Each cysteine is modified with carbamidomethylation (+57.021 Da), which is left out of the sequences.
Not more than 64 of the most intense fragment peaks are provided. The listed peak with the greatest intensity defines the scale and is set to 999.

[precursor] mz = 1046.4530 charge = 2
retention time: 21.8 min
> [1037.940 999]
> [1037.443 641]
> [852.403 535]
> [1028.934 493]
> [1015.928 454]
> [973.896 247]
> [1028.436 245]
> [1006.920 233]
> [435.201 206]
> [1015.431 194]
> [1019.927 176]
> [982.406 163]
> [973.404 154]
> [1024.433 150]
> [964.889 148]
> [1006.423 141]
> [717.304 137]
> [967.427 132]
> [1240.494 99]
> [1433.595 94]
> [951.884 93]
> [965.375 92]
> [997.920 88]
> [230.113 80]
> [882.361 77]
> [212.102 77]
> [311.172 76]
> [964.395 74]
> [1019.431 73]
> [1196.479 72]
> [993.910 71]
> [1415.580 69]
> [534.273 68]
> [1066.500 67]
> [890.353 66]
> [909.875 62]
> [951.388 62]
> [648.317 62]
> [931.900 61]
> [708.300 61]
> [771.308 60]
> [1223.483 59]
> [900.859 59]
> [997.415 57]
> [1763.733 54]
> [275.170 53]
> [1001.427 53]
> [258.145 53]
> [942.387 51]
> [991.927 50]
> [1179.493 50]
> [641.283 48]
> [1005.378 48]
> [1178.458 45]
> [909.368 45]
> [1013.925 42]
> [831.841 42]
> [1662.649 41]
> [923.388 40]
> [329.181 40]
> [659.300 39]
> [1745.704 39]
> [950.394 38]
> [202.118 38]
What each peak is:
- y2, 275.170
- y3, 435.201
- y4, 534.273
- y5, 648.317
- y7, 852.403
- y8, 1005.378
- y12, 1433.595
- y12^2, 717.304
- y15, 1662.649
- y15^2, 831.841
- y16, 1763.733
- y16^2, 882.361
- y17^2, 931.900
- y18^2, 982.406
- b2, 230.113
- b3, 329.181
- b7, 659.300
- b12, 1240.494
- y2-NH3, 258.145
- y12-H2O, 1415.580
- y12-H2O^2, 708.300
- y16-H2O, 1745.704
- y17-NH3^2, 923.388
- y18-H2O^2, 973.404
- y18-NH3^2, 973.896
- b2-H2O, 212.102
- b3-H2O, 311.172
- b7-H2O, 641.283
- b12-NH3, 1223.483
- a2, 202.118
- parent-H2O^2, 1037.443
- parent-NH3^2, 1037.940
Rank 1: QTVTGGDSEIVDGFNVCQK plus a calcium ion in place of two protons (+37.947 Da), site not determined
P(correct): 0.90
Protein match: Gamma-butyrobetaine dioxygenase (BBOX1, O75936); Position in protein: 222-240

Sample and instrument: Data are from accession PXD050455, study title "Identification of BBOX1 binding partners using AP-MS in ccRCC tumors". The sample was obtained from Homo sapiens. Conditions of this sample: material: cell-derived xenograft tumor; extract: HA-agarose immunoprecipitate, tryptic digest. Cleavage enzyme: trypsin. Which instrument and fragmentation? Q Exactive HF and HCD.